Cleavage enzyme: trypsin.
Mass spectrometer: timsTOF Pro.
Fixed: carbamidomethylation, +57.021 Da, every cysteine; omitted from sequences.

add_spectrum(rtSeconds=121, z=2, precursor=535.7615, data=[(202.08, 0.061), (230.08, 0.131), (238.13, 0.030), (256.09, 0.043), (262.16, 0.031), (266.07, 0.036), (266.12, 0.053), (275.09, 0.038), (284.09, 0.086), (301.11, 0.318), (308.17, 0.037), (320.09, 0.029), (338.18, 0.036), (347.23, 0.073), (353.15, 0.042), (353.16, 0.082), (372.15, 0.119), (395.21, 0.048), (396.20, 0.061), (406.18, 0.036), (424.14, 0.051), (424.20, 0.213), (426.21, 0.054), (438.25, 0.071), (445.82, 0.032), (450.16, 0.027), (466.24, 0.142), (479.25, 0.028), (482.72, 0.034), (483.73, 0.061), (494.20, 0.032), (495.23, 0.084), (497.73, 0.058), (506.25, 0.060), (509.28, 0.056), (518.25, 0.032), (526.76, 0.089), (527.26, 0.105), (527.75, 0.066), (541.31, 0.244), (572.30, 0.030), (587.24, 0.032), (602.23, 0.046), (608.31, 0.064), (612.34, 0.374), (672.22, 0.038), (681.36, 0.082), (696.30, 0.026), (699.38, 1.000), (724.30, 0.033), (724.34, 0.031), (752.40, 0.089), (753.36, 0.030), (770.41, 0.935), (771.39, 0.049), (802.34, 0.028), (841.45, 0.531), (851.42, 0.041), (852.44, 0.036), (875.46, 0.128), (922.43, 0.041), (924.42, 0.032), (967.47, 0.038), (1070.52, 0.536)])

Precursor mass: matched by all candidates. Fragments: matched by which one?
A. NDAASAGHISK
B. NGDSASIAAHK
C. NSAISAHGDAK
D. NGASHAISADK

A, i.e. NDAASAGHISK.

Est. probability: 99%
What each peak is: {"y3 +ISK": 347.23, "y5 +GH": 541.31, "y6 +A": 612.34, "y7 +S": 699.38, "y8 +A": 770.41, "y9 +A": 841.45, "b2 +ND": 230.08, "b3 +A": 301.11, "b4 +A": 372.15, "b7 +SAG": 587.24, "b8 +H": 724.30, "b10 +IS": 924.42, "y7-H2O": 681.36, "y8-H2O": 752.40, "b3-NH3": 284.09, "a2": 202.08, "a8": 696.30, "parent-H2O++": 526.76, "parent-NH3++": 527.26, "parent": 1070.52, "int. AGH": 266.12, "int. GHI": 308.17, "int. SAGH": 353.16}